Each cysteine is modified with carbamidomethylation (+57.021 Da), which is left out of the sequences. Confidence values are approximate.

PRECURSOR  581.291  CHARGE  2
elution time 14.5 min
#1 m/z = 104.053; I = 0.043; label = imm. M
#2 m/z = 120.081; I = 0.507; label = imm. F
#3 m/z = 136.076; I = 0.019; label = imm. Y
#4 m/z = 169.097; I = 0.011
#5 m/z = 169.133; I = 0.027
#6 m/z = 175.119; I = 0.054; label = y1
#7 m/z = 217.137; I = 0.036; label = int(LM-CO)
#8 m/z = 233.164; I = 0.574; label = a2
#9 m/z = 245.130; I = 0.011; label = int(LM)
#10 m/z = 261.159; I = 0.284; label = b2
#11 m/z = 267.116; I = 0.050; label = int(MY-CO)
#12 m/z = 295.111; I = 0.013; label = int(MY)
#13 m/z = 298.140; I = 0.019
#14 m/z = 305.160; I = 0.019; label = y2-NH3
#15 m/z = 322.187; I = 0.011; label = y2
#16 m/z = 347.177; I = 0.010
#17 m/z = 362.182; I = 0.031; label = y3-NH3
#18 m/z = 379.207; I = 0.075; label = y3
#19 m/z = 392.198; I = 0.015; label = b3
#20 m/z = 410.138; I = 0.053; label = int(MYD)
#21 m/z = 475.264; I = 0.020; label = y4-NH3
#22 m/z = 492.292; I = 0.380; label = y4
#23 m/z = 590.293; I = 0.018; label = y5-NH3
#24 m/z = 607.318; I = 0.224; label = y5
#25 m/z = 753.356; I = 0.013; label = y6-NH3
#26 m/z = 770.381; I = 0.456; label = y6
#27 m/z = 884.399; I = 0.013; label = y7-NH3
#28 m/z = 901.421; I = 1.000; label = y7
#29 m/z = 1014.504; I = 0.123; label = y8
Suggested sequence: FLMYDLGFR
Conf.: 99%
Molecular formula: C56H80N12O13S; Theoretical neutral mass: 1160.5689 Da; Explained intensity: 98%; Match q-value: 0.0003; Order taken from the database: none

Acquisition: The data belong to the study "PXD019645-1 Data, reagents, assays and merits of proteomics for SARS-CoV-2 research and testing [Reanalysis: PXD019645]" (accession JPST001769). Proteolytic enzyme: trypsin. The mass spectrometer was Orbitrap Fusion Lumos.